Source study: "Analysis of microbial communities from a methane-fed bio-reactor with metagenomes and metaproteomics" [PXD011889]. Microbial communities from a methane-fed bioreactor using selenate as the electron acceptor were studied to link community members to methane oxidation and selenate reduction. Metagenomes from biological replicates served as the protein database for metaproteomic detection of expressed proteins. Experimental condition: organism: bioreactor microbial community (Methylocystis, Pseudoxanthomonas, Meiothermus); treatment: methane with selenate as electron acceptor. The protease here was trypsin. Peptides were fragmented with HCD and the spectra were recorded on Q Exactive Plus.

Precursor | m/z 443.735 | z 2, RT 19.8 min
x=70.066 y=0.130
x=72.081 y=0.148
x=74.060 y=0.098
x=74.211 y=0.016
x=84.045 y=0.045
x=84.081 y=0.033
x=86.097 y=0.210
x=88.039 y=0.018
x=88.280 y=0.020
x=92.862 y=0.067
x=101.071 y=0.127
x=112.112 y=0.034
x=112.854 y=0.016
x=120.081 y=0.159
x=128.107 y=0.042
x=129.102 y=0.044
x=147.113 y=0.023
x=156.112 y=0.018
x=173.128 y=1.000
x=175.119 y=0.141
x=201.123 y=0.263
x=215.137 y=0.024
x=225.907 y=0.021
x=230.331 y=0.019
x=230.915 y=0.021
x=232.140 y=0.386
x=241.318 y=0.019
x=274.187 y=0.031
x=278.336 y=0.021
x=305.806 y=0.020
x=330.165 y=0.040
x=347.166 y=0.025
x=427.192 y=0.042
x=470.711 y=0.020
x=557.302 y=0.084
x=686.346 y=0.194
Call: TVELPN[Deamidated]GR 98%
Modified residues: deamidation on N6 | Formula: C37H63N11O14 | Monoisotopic mass: 885.4556 Da | Explained intensity: 78% | Backbone bonds with an ion: 5 of 7
Assignments:
70.066	imm(P)
72.081	imm(V)
74.060	a1
84.045	imm(E-H2O)
86.097	imm(L/I)
173.128	a2
175.119	y1
201.123	b2
232.140	y2
330.165	b3
347.166	y3
427.192	y4-NH3
557.302	y5
686.346	y6